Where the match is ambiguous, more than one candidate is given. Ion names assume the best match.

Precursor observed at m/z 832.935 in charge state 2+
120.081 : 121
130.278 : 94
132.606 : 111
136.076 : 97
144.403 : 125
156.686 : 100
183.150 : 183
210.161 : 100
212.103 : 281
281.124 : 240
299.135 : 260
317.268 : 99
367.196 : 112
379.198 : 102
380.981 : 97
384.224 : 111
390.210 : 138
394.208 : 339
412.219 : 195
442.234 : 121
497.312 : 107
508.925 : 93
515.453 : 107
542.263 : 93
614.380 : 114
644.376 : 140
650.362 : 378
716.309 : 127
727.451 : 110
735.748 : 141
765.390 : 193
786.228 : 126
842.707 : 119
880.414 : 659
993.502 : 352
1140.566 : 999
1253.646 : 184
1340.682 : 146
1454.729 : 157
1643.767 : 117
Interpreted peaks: 390.210 [y4], 650.362 [y6], 765.390 [y7], 880.414 [y8], 993.502 [y9], 1140.566 [y10], 1253.646 [y11], 1340.682 [y12], 1454.729 [y13], 412.219 [b4], 394.208 [b4-H2O], 183.150 [a2], 384.224 [a4], 212.103 [PN internal], 281.124 [PNS-H2O internal], 299.135 [PNS internal], 120.081 [F immonium]
Ranked matches:
1. IPNSIFIDDFLASGR: firm, 99%
Modifications: none
Chemical formula: C76H117N19O23
Theoretical neutral mass: 1663.8570 Da
Bonds covered: 9 of 14
Protein: Acetoacetyl-CoA synthetase (AACS, A0A671VLG2)
Organism: Sparus aurata
Measured neutral mass: 1663.855 Da

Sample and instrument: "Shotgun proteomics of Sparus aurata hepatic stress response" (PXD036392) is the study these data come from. The sample was obtained from Sparus aurata. Digestion was done with trypsin. Acquisition was done on Q Exactive.